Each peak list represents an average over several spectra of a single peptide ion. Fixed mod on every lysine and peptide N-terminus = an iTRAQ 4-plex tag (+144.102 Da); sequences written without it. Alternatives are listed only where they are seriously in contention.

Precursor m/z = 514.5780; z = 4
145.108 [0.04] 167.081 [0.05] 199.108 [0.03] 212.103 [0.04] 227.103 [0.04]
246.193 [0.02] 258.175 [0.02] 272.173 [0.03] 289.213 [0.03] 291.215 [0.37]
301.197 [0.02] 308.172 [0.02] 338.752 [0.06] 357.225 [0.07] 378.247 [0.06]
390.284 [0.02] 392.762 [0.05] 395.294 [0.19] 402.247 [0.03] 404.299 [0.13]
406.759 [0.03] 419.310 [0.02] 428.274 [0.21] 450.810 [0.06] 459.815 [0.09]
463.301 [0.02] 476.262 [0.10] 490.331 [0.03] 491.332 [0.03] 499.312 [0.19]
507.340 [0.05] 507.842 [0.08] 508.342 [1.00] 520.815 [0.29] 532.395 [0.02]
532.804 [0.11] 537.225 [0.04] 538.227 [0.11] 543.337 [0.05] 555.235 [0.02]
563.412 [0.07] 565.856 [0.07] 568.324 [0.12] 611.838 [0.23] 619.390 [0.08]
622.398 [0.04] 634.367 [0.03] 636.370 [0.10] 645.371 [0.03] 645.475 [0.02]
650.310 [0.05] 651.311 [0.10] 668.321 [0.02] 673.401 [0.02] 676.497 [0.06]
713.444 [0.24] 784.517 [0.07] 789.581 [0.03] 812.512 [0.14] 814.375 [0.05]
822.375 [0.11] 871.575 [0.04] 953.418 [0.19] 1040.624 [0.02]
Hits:
1) RLELGVLDPEIIKK (very high)
Elemental formula: C86[13C]9H167N22[15N]3O24
Theoretical neutral mass: 2054.2829 Da
Order not shown by the fragments: R1-E3, L4-G5
Peak assignments: 291.215 (y1), 563.412 (y2), 676.497 (y3), 338.752 (y3++), 789.581 (y4), 395.294 (y4++), 459.815 (y5++), 508.342 (y6++), 565.856 (y7++), 622.398 (y8++), 543.337 (b3), 272.173 (b3++), 713.444 (b5), 357.225 (b5++), 812.512 (b6), 406.759 (b6++), 463.301 (b7++), 1040.624 (b8), 520.815 (b8++), 450.810 (y5-H2O++), 784.517 (a6), 199.108 (internal PE-CO), 227.103 (internal PE), 145.108 (whole tag)

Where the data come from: Organism(s): Plasmodium falciparum. Peptide fragmentation: HCD.